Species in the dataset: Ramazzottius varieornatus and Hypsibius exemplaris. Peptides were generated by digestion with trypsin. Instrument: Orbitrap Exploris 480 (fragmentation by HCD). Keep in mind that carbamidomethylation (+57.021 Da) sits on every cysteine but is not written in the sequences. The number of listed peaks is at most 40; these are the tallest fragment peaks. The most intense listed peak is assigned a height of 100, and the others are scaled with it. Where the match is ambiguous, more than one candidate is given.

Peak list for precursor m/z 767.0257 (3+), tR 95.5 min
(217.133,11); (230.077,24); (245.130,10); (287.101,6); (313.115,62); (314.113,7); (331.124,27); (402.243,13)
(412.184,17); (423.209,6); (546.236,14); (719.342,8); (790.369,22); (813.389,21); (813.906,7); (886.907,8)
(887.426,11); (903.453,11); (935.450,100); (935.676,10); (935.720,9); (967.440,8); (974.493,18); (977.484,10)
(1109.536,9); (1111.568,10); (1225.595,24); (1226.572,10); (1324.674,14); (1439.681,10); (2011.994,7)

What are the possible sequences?
DNTVPFWDVGGHAIASDDQVR
ID confidence: 90%
Could also be: none close

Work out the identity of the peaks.
int PF-CO (217.133); b2 (230.077); int PF (245.130); b3-H2O (313.115); b3 (331.124); y3 (402.243); b4-H2O (412.184); int PFWD (546.236); y6 (719.342); y7 (790.369); y15^2+ (813.389); y16^2+ (886.907); y8 (903.453); y17^2+ (935.450); y9 (974.493); y10 (1111.568); y12 (1225.595); y13 (1324.674); y14 (1439.681)

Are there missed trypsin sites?
None.